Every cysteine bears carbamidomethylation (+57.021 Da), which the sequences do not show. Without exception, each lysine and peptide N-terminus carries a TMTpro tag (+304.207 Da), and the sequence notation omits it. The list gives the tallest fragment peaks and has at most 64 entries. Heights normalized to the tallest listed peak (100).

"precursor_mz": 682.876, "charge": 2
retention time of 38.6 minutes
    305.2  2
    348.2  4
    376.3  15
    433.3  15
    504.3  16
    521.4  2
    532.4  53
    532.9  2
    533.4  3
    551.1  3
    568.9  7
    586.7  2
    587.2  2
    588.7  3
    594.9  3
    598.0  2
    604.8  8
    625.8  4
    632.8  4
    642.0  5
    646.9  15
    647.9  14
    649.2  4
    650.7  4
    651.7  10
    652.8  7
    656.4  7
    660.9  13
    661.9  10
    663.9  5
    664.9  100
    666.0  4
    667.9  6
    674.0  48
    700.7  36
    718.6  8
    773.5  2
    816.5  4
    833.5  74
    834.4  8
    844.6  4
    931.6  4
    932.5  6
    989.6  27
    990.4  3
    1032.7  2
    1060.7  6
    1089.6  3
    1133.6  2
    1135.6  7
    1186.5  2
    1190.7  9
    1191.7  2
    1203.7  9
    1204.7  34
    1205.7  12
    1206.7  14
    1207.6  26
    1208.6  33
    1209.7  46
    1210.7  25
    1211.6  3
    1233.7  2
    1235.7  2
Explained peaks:
- 348.2: a1
- 376.3: b1
- 433.3: b2
- 504.3: a3
- 521.4: y5
- 532.4: b3
- 674.0: p-18^2+
- 773.5: b6
- 833.5: y9
- 834.4: y9 iso1
- 844.6: b7
- 931.6: b8
- 932.5: y10
- 989.6: y11
- 990.4: y11 iso1
- 1089.6: b10
- 1190.7: b11
- 1191.7: b11 iso1
Best hit: AGVPSGASTGTR
Est. probability: 0.99
Modified residues: only the fixed ones; Chemical formula: C50[13C]7H98N16[15N]2O20; Calculated monoisotopic mass: 1363.7380 Da; Share of listed intensity explained: 36%; Bonds covered: 8 of 11; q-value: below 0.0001; Observed mass: 1363.737 Da

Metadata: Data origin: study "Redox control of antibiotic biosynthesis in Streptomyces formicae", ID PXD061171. Source organism: Streptomyces formicae. Experimental condition: material: whole-cell biomass; medium: SFM agar; time: 5 days growth. Digestion: trypsin. Instrument: Orbitrap Eclipse, CID. Low-resolution MS/MS; allow 0.5 m/z on fragment masses.